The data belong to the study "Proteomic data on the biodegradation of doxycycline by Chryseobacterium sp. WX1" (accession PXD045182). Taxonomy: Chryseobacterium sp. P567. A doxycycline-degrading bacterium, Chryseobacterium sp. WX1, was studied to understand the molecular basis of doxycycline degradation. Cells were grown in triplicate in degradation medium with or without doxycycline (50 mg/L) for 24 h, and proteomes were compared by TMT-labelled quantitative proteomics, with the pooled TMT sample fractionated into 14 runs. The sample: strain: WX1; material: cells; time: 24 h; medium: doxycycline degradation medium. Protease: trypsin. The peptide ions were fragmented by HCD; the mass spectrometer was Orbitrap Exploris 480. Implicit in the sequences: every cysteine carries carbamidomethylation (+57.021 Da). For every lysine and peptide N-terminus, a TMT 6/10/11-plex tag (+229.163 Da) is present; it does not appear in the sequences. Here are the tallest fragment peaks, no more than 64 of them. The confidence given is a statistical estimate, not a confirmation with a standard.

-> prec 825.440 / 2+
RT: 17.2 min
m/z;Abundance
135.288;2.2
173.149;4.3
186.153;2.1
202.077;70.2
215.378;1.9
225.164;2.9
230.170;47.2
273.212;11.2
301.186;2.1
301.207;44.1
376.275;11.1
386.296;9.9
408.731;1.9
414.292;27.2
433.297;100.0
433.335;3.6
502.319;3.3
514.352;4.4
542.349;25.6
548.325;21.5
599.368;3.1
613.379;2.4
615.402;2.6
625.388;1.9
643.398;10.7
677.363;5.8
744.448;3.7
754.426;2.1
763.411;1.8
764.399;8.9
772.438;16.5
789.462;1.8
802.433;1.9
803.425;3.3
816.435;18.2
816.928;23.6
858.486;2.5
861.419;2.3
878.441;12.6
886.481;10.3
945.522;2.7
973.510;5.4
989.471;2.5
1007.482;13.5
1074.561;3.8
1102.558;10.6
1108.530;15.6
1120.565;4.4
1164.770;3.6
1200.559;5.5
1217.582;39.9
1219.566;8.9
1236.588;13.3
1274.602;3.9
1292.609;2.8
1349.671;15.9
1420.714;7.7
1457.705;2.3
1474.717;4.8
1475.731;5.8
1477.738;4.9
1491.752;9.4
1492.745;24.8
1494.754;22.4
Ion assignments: y1 +K at 376.275, y2 +G at 433.297, y3 +N[Deamidated] at 548.325, y4 +E at 677.363, y5 +S at 764.399, y6 +N at 878.441, y7 +E at 1007.482, y8 +T at 1108.530, y9 +Q at 1236.588, y10 +I at 1349.671, b1 +A at 301.207, b2 +I at 414.292, b3 +Q at 542.349, b4 +T at 643.398, b5 +E at 772.438, b6 +N at 886.481, b7 +S at 973.510, b8 +E at 1102.558, b9 +N[Deamidated] at 1217.582, b10 +G at 1274.602, y6-NH3 at 861.419, y7-H2O at 989.471, y9-NH3 at 1219.566, b4-H2O at 625.388, b5-H2O at 754.426, b9-NH3 at 1200.559, a1 at 273.212, a2 at 386.296, a3 at 514.352, a4 at 615.402, a5 at 744.448, a6 at 858.486, a7 at 945.522, a8 at 1074.561, precursor-H2O++ at 816.435, precursor-NH3++ at 816.928, intact tag at 230.170
Possible identities:
- AIQTENSEN[Deamidated]GK (99%)
PTMs: deamidation on N9
Monoisotopic mass: 1648.8674 Da
Intensity explained: 74%
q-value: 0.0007
Precursor neutral mass: 1648.865 Da